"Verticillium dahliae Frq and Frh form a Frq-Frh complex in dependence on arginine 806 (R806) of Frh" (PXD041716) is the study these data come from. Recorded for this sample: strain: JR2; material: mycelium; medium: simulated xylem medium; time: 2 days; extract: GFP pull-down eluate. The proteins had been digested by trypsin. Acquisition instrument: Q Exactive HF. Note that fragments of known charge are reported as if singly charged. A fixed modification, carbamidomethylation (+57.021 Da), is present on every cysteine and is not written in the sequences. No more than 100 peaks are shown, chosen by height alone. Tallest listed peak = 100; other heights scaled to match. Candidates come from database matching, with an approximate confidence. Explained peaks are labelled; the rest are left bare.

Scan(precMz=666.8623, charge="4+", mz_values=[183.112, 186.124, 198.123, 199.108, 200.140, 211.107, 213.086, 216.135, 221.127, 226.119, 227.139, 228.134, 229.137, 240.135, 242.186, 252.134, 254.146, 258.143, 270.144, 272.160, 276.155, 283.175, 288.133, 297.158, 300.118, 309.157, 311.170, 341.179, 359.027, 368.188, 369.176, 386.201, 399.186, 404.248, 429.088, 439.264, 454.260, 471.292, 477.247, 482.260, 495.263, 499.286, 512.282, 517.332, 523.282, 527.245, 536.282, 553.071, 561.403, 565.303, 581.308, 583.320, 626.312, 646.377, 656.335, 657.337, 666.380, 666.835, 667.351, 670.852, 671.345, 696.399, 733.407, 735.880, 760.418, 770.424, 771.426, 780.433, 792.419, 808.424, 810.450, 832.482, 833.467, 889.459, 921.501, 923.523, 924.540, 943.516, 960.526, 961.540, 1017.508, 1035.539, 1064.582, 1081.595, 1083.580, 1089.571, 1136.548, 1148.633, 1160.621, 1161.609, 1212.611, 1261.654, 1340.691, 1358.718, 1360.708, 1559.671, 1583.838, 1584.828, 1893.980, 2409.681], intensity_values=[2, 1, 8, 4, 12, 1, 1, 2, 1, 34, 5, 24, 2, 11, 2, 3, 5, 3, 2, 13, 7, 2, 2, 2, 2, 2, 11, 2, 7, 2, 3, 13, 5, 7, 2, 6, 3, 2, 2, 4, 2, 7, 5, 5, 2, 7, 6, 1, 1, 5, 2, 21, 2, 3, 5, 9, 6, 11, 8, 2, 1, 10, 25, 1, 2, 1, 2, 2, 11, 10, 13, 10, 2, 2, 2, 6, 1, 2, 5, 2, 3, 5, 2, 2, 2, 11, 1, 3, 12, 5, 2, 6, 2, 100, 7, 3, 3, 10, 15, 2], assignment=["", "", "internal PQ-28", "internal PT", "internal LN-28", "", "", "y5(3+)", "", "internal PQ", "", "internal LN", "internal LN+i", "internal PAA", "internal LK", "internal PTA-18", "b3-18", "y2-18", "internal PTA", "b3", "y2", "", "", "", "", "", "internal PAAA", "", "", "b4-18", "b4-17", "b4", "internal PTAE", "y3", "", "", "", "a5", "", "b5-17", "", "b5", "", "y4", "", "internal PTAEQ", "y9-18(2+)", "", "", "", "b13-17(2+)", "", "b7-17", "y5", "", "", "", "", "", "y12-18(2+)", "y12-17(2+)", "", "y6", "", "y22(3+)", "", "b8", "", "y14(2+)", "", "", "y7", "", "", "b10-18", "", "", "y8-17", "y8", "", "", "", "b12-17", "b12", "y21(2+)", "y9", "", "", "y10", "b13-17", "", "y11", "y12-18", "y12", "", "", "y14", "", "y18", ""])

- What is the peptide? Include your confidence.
  1. SALNIGSKPAAAPQPTAEQVSELKEK: 99%

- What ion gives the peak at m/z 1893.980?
  You are looking at y18 at m/z 1893.980, which corresponds to the last 18 residues (PAAAPQPTAEQVSELKEK), charge 1+.

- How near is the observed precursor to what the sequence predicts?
  Referenced to the computed m/z of 666.8605, the error is +2.7 ppm.

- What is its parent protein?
  UDP-N-acetylglucosamine diphosphorylase (BJF96_g807, A0A2J8F5S4), residues 6 to 31.